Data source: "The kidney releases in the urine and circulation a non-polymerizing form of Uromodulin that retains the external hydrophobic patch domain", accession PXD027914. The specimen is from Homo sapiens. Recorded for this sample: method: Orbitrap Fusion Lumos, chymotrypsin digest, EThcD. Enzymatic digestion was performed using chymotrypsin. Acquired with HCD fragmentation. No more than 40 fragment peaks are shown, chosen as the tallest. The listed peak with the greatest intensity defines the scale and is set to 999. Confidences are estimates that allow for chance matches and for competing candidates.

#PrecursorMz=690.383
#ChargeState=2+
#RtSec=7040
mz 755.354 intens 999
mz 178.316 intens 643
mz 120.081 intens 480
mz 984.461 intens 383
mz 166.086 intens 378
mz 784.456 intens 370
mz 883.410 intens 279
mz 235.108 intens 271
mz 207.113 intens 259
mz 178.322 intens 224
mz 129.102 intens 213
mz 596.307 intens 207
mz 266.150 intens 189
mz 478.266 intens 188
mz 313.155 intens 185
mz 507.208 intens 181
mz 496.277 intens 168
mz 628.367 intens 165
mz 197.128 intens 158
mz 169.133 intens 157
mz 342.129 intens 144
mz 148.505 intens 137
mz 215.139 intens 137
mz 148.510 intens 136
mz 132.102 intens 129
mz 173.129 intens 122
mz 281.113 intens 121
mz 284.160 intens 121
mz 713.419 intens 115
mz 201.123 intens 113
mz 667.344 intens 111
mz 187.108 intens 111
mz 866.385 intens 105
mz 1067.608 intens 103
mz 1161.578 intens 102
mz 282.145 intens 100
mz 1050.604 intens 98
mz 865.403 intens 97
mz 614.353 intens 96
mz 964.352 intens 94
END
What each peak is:
166.086: y1 +F
313.155: y2 +F
596.307: y5 +PVS
667.344: y6 +A
614.353: b6
713.419: b7 +V
784.456: b8 +A
1067.608: b11 +PVS
129.102: a2
266.150: PVS-H2O internal
284.160: PVS internal
120.081: F immonium
Candidate: GVKLTDVAPVSFF - 90%
Mods: none
Chemical formula: C66H102N14O18
Theoretical neutral mass: 1378.7497 Da
Bond coverage: 5 of 12
Organism: Homo sapiens
Neutral mass: 1378.751 Da
Peptide ends: one end was not made by the enzyme